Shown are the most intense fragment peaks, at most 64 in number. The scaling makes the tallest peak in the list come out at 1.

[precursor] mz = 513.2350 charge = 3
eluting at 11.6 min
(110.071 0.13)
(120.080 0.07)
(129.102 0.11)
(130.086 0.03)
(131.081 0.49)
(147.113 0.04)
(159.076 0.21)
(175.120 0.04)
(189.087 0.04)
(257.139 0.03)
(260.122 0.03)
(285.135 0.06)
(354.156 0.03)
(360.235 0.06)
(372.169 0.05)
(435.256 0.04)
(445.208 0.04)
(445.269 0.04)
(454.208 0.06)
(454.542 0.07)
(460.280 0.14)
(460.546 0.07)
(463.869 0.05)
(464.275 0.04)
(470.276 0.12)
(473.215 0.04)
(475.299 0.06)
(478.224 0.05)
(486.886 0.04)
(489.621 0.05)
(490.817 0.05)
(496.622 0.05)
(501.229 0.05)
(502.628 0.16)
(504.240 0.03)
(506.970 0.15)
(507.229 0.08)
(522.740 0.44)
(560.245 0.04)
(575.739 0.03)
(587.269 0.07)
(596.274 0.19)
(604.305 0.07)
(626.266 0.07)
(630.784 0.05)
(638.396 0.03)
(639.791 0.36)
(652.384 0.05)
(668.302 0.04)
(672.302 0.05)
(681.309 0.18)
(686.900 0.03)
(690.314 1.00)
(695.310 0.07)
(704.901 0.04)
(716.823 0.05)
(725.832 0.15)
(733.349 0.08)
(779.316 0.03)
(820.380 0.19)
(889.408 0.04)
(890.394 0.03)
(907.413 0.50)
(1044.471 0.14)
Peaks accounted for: 147.113 [y1 +K], 360.235 [y3 +RG], 604.305 [y5 +ED], 733.349 [y6 +E], 820.380 [y7 +S], 907.413 [y8 +S], 454.208 [y8^2+], 1044.471 [y9 +H], 522.740 [y9^2+], 596.274 [y10^2+ +F], 639.791 [y11^2+ +S], 690.314 [y12^2+ +T], 460.546 [y12^3+], 725.832 [y13^2+ +A], 159.076 [b2 +SA], 260.122 [b3 +T], 129.102 [y1-H2O], 130.086 [y1-NH3], 889.408 [y8-H2O], 890.394 [y8-NH3], 445.208 [y8-H2O^2+], 630.784 [y11-H2O^2+], 681.309 [y12-H2O^2+], 716.823 [y13-H2O^2+], 131.081 [a2], 507.229 [precursor-H2O^3+], 189.087 [int(TS)], 257.139 [int(FH-CO)], 285.135 [int(FH)], 354.156 [int(SFH-H2O)], 372.169 [int(SFH)], 473.215 [int(TSFH)], 110.071 [imm. H], 120.080 [imm. F]
Likeliest peptide: SATSFHSSEEDRGK 99%
Chemical formula: C62H96N20O26
Matched intensity: 75%
Cleavages seen: 11 of 13
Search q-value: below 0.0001

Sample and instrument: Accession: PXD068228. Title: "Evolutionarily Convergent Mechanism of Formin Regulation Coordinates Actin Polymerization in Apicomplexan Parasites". Organism(s): Toxoplasma gondii ME49. Conditions of this sample: strain: ME49; extract: in-gel tryptic digest. Enzyme used for proteolysis: trypsin. Acquisition was done on Orbitrap Eclipse.